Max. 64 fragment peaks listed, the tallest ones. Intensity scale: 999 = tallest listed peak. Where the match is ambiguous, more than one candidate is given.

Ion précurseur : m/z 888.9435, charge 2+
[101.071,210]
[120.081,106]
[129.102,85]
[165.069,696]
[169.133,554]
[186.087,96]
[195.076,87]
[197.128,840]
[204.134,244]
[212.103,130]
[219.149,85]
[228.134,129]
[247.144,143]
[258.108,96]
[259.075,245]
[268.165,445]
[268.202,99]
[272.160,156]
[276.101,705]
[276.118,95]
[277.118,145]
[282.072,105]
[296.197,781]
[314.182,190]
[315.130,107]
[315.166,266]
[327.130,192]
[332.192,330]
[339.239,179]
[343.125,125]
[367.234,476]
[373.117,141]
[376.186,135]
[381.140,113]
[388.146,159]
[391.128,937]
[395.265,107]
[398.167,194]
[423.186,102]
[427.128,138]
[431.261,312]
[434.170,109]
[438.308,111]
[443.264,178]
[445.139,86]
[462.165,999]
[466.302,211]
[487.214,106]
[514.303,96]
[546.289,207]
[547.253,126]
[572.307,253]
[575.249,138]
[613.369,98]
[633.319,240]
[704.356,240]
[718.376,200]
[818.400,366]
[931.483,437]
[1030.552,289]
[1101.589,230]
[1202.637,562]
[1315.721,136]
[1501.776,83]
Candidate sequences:
  M[Oxidation]QDAITAVINASDVQGK, 99%
Modified residues: oxidation on M1
Elemental formula: C73H125N21O28S
Explained intensity: 57%
Measured neutral mass: 1775.872 Da
Order taken from the database: M1-Q2, G16-K17
Annotated peaks: immonium Q (101.07), y1-H2O (129.10), int. NA (186.09), y2 (204.13), b2-CH4SO (212.10), int. IN (228.13), b2-NH3 (259.08), int. TAV (272.16), b2 (276.10), y3-H2O (314.18), int. QDA (315.13), y3-NH3 (315.17), b3-CH4SO (327.13), y3 (332.19), b3-H2O (373.12), int. NASD (388.15), b3 (391.13), b4-CH4SO (398.17), y4 (431.26), a4 (434.17), b4-NH3 (445.14), b4 (462.17), y5 (546.29), a5 (547.25), b5 (575.25), y6 (633.32), y7 (704.36), y8 (818.40), y9 (931.48), y10 (1030.55), y11 (1101.59), y12 (1202.64), y13 (1315.72), y15 (1501.78)

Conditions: The sample was taken from Synechococcus elongatus PCC 7942 = FACHB-805. The sample: strain: PCC 7942; material: isolated thylakoid membranes; genotype: wild type; medium: BG11; treatment: growth light (40 µmol photons m-2 s-1); time: 14 days. Proteolysis was carried out with trypsin. Run on Q Exactive.